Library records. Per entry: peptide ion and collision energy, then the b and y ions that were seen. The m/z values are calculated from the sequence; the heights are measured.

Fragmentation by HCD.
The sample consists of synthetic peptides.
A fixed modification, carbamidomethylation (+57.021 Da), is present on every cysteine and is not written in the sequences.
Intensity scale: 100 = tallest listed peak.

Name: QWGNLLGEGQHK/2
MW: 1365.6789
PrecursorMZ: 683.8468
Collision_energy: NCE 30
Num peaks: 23
147.113 11 y1
284.172 27 y2
315.145 6 b2
372.167 5 b3
412.230 1 y3
441.246 2 y8^2+
469.252 25 y4
486.210 3 b4
498.267 1 y9^2+
526.778 5 y10^2+
598.294 10 y5
599.294 2 b5
610.794 12 b11^2+
619.817 5 y11^2+
655.316 100 y6
712.378 2 b6
768.400 59 y7
769.399 9 b7
881.484 20 y8
995.527 9 y9
1052.548 54 y10
1220.581 4 b11
1238.628 5 y11

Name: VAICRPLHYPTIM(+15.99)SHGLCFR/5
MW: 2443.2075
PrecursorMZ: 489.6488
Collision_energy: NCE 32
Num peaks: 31
171.113 20 b2
175.119 7 y1
284.197 2 b3
316.513 1 b8^3+
322.187 3 y2
395.195 5 y6^2+
438.711 3 y7^2+
445.550 28 y11^3+
474.266 12 b8^2+
482.218 9 y3
499.904 4 y12^3+
512.229 11 y8^2+
545.590 3 y13^3+
555.797 3 b9^2+
568.771 14 y9^2+
583.285 6 y14^3+
595.302 7 y4
619.294 17 y10^2+
652.324 35 y5
667.821 100 y11^2+
711.390 23 b12^2+
721.013 16 y17^3+
749.352 14 y12^2+
758.708 2 y18^3+
789.382 8 y6
810.465 6 b7
817.882 1 y13^2+
876.414 12 y7
1023.450 6 y8
1136.534 1 y9
1237.582 2 y10

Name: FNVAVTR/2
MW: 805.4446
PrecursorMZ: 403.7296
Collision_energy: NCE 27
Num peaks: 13
175.119 9 y1
223.640 1 y4^2+
262.119 78 b2
273.174 2 y5^2+
276.167 13 y2
330.195 1 y6^2+
361.187 8 b3
375.235 56 y3
432.224 1 b4
446.272 100 y4
531.293 1 b5
545.341 83 y5
659.383 31 y6